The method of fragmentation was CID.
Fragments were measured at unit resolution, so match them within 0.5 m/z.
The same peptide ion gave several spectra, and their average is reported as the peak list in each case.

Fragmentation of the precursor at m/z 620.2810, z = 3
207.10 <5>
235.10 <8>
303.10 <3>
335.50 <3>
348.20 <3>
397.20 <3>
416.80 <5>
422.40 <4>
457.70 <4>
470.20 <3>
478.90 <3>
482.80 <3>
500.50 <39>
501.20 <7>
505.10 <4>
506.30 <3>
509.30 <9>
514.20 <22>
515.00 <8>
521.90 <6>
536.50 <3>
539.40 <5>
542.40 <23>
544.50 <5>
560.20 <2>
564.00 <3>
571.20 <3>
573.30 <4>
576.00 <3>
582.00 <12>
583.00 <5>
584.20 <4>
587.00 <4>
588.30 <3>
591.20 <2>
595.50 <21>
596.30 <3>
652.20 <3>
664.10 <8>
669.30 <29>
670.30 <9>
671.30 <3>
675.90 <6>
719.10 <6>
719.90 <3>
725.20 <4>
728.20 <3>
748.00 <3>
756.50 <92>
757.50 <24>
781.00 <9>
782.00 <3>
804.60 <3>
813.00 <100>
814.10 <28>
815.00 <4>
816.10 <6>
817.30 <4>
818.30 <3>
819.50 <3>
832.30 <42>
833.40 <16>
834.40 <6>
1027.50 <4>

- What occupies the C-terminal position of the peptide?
  K (lysine).

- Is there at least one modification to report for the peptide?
  Modified: yes (oxidation on M7, carbamidomethylation on C11 and oxidation on M14).

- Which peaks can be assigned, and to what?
  509.30 y5, 669.30 y6, 832.30 y7, 521.90 y9^2, 595.50 y10^2, 756.50 y13^2, 813.00 y14^2, 542.40 y14^3, 235.10 b2, 348.20 b3, 457.70 b8^2, 1027.50 b9, 514.20 b9^2, 675.90 b11^2, 207.10 a2, 833.40 y7 M+1

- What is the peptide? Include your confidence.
  AYIGQHM[Oxidation]PLYC[Carbamidomethyl]SAM[Oxidation]GK, probability 99%

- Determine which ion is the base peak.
  The peak at m/z 813.00 is y14^2: the last 14 residues (IGQHMPLYCSAMGK), charge 2+.

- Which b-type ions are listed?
  b2, b3, b8, b9 and b11.

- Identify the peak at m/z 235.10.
  Peak m/z 235.10 -> b2: the first 2 residues (AY), charge 1+.